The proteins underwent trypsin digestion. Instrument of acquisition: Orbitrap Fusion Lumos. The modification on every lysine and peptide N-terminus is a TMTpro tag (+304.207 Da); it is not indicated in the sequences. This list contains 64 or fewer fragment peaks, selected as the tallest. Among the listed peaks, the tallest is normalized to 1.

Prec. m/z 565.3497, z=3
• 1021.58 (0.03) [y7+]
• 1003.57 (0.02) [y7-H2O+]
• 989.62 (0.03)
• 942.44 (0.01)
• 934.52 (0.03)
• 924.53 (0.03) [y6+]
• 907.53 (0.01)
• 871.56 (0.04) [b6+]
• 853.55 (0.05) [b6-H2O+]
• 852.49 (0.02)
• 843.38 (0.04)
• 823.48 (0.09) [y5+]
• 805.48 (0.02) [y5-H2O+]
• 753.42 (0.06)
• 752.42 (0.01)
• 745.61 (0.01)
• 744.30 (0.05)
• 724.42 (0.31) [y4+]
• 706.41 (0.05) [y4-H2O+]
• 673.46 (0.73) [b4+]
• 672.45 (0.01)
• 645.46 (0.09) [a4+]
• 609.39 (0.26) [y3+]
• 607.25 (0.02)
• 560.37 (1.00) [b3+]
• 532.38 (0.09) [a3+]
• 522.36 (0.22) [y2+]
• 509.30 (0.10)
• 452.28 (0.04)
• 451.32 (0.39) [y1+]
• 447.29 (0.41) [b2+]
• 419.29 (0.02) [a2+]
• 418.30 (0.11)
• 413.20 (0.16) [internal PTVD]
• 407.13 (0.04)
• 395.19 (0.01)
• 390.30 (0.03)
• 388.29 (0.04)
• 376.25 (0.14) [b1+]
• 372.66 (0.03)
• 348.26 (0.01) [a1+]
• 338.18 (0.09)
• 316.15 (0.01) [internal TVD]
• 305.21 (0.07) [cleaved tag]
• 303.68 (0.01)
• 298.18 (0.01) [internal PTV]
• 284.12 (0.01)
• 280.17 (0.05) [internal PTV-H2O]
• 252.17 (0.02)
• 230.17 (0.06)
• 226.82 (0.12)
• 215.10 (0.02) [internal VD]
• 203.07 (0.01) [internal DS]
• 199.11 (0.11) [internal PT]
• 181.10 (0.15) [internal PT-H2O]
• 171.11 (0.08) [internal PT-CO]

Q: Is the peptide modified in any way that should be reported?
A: No modification to report.

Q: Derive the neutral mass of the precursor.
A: Neutral mass: 1693.027 Da; formula: (m/z − 1.00728) × 3.

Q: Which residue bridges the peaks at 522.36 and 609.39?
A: Here the gap is 87.03, a match for serine (S) with its residue mass of 87.03.

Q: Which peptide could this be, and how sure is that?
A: AALIPTVDSAK
Confidence in the match: 0.99